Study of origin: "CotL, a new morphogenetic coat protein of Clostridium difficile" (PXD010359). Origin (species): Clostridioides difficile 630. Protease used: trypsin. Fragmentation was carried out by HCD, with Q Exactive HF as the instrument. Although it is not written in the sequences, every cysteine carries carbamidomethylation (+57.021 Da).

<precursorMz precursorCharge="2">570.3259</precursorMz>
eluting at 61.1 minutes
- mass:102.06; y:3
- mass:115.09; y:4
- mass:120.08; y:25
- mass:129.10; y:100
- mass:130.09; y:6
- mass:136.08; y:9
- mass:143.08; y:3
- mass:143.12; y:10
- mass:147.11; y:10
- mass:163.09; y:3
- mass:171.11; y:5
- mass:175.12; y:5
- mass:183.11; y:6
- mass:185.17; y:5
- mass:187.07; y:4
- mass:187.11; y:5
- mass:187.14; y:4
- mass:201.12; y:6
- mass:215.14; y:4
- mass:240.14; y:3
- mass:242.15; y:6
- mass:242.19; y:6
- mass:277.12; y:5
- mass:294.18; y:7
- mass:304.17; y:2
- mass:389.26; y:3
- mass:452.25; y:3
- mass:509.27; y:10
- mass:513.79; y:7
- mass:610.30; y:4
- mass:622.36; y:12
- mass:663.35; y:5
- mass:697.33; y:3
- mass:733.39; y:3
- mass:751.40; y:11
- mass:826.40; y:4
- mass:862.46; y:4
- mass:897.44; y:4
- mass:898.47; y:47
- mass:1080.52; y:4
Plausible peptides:
* IKFEIGSAFK (very high, 99%)
PTMs: none
Elemental formula: C55H86N12O14
Calculated mass: 1138.6386 Da
Share of listed intensity explained: 74%
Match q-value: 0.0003
Protein match: Cell shape-determining protein MreB (mreB1, Q18CM0)
Species: Clostridioides difficile
Observed mass: 1138.637 Da
Order taken from the database: S7-A8
What each peak is:
- mass:102.06; y:3; ion:imm(E)
- mass:115.09; y:4; ion:?
- mass:120.08; y:25; ion:imm(F)
- mass:129.10; y:100; ion:y1-H2O
- mass:130.09; y:6; ion:y1-NH3
- mass:136.08; y:9; ion:?
- mass:143.08; y:3; ion:?
- mass:143.12; y:10; ion:internal IG-CO
- mass:147.11; y:10; ion:y1
- mass:163.09; y:3; ion:?
- mass:171.11; y:5; ion:internal IG
- mass:175.12; y:5; ion:?
- mass:183.11; y:6; ion:?
- mass:185.17; y:5; ion:?
- mass:187.07; y:4; ion:?
- mass:187.11; y:5; ion:?
- mass:187.14; y:4; ion:?
- mass:201.12; y:6; ion:?
- mass:215.14; y:4; ion:?
- mass:240.14; y:3; ion:?
- mass:242.15; y:6; ion:?
- mass:242.19; y:6; ion:b2
- mass:277.12; y:5; ion:internal FE
- mass:294.18; y:7; ion:y2
- mass:304.17; y:2; ion:?
- mass:389.26; y:3; ion:b3
- mass:452.25; y:3; ion:y4
- mass:509.27; y:10; ion:y5
- mass:513.79; y:7; ion:y9++
- mass:610.30; y:4; ion:?
- mass:622.36; y:12; ion:y6
- mass:663.35; y:5; ion:?
- mass:697.33; y:3; ion:?
- mass:733.39; y:3; ion:y7-H2O
- mass:751.40; y:11; ion:y7
- mass:826.40; y:4; ion:?
- mass:862.46; y:4; ion:?
- mass:897.44; y:4; ion:?
- mass:898.47; y:47; ion:y8
- mass:1080.52; y:4; ion:?